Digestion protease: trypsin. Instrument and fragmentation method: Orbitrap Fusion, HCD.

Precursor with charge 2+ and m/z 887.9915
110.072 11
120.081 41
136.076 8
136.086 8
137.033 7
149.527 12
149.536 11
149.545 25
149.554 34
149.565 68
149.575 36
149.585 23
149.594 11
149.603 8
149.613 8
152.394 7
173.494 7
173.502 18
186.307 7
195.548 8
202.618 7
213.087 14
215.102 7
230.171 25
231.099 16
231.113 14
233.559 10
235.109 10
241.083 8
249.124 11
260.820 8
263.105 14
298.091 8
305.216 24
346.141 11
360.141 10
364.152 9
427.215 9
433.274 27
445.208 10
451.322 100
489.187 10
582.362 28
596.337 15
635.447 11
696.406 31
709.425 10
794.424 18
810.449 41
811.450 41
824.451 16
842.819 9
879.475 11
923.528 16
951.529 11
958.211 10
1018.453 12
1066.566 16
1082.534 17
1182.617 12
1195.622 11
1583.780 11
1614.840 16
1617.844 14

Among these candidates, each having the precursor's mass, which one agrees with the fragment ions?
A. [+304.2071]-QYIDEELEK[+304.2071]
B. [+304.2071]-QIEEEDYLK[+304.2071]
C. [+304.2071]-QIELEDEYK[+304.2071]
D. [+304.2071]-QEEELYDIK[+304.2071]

Best fit: A
b and y ion matches: 9 for A, 2 for B, 2 for C and 2 for D.

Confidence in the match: secure
Matched peaks: {"immonium Y": 136.076, "tag ion": 305.216, "b(1)+": 433.274, "y(1)+": 451.322, "b(2)+": 596.337, "b(3)+": 709.425, "b(4)+": 824.451, "p-NH3++": 879.475, "y(5)+": 951.529, "y(6)+": 1066.566, "b(6)+": 1082.534, "b(7)+": 1195.622}